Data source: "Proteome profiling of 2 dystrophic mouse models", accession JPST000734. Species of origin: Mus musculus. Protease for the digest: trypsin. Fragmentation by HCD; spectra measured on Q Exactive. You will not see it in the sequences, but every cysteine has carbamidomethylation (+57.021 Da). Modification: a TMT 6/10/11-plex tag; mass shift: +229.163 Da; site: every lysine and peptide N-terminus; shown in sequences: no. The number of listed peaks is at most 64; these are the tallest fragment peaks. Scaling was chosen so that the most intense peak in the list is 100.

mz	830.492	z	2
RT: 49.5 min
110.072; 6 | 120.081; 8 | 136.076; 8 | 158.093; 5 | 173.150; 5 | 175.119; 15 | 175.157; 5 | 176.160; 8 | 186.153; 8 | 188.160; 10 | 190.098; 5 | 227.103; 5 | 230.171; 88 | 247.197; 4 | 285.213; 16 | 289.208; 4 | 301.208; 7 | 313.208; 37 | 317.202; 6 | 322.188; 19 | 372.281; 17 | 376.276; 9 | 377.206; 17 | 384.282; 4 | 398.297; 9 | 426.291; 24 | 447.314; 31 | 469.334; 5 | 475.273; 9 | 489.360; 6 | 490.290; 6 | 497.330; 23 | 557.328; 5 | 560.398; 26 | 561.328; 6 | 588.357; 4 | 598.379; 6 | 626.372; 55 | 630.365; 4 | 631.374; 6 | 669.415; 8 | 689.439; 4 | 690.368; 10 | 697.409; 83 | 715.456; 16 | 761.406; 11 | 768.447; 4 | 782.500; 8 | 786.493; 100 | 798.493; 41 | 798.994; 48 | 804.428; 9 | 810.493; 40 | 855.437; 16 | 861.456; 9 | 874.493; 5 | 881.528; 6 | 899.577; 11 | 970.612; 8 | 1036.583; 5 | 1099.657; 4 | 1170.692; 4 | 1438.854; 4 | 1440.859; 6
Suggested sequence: M(+15.99)IAEAIPELKA [firm, 99%]
PTMs: oxidation on M1; Calculated mass: 1658.9683 Da; Matched intensity: 65%; Cleavages seen: 9 of 10; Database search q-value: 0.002; Source protein: Malate dehydrogenase, mitochondrial (Mdh2, P08249); Observed mass: 1658.969 Da; Peptide ends: one end was not made by the enzyme; Residues the ladder does not order: K10-A11
Peak annotations:
447.314: y2
560.398: y3
689.439: y4
786.493: y5
899.577: y6
970.612: y7
1099.657: y8
1170.692: y9
377.206: b1
490.290: b2
561.328: b3
690.368: b4
761.406: b5
874.493: b6
426.291: b2-CH4SO
497.330: b3-CH4SO
626.372: b4-CH4SO
697.409: b5-CH4SO
810.493: b6-CH4SO
1036.583: b8-CH4SO
798.493: precursor-CH4SO^2
230.171: cleaved tag
798.994: precursor-CH4SO^2 isotope